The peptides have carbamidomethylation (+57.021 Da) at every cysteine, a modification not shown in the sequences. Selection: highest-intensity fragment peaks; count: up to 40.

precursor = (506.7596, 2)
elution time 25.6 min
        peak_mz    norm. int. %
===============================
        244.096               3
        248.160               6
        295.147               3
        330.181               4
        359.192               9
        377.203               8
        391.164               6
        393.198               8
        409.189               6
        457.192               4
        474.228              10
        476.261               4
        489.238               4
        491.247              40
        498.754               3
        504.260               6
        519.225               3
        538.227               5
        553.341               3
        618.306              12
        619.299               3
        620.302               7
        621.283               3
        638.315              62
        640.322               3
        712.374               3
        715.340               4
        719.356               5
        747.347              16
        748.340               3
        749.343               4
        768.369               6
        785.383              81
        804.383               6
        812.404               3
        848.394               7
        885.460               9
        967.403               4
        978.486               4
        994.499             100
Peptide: QVFFNETK 0.99
Mods: none | Formula: C47H69N11O14 | Backbone bonds with an ion: 5 of 7 | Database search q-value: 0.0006
Ions assigned: 248.160 -> y2, 295.147 -> int(FF), 359.192 -> y3-H2O, 377.203 -> y3, 391.164 -> int(FNE), 393.198 -> y6²⁺, 409.189 -> int(FFN), 491.247 -> y4, 504.260 -> b4-H2O, 538.227 -> int(FFNE), 618.306 -> b5-H2O, 620.302 -> y5-H2O, 621.283 -> y5-NH3, 638.315 -> y5, 747.347 -> b6-H2O, 785.383 -> y6, 848.394 -> b7-H2O

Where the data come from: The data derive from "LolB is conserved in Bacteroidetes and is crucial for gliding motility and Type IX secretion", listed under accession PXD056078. The origin of the sample is Flavobacterium johnsoniae. Cleaved with trypsin. Mass spectrometer: timsTOF Pro.